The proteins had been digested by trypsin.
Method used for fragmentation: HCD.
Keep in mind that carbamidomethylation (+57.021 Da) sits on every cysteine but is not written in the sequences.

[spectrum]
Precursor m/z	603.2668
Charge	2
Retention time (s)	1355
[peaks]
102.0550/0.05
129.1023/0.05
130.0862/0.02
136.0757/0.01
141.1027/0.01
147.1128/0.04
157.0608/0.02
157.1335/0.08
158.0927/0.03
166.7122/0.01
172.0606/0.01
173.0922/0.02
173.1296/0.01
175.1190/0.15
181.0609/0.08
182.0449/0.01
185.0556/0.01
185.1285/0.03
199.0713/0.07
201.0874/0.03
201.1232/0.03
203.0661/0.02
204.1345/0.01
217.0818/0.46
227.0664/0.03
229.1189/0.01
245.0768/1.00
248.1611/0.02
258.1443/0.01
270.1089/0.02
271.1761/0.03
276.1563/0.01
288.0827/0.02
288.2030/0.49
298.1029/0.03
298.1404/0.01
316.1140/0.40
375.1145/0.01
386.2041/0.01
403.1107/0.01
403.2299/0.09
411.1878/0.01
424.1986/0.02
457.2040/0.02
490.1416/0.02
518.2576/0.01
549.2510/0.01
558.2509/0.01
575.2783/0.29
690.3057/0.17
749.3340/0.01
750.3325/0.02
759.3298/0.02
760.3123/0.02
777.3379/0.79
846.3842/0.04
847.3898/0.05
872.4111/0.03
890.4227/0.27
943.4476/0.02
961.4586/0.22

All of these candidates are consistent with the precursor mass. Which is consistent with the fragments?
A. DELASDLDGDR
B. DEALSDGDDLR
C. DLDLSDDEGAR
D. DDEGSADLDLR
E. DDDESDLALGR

Answer: B (DEALSDGDDLR).

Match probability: 0.99
Peak identities: 175.1190: y1 | 288.2030: y2 | 403.2299: y3 | 518.2576: y4 | 575.2783: y5 | 690.3057: y6 | 777.3379: y7 | 890.4227: y8 | 961.4586: y9 | 245.0768: b2 | 316.1140: b3 | 158.0927: y1-NH3 | 271.1761: y2-NH3 | 386.2041: y3-NH3 | 558.2509: y5-NH3 | 759.3298: y7-H2O | 760.3123: y7-NH3 | 872.4111: y8-H2O | 943.4476: y9-H2O | 227.0664: b2-H2O | 298.1029: b3-H2O | 411.1878: b4-H2O | 217.0818: a2 | 157.1335: internal AL-CO | 173.0922: internal EA-CO | 173.1296: internal LS-CO | 185.0556: internal SD-H2O | 185.1285: internal AL | 201.0874: internal EA | 201.1232: internal LS | 203.0661: internal SD | 229.1189: internal DL | 288.0827: internal DGD | 375.1145: internal SDGD | 403.1107: internal DGDD | 102.0550: Imm-E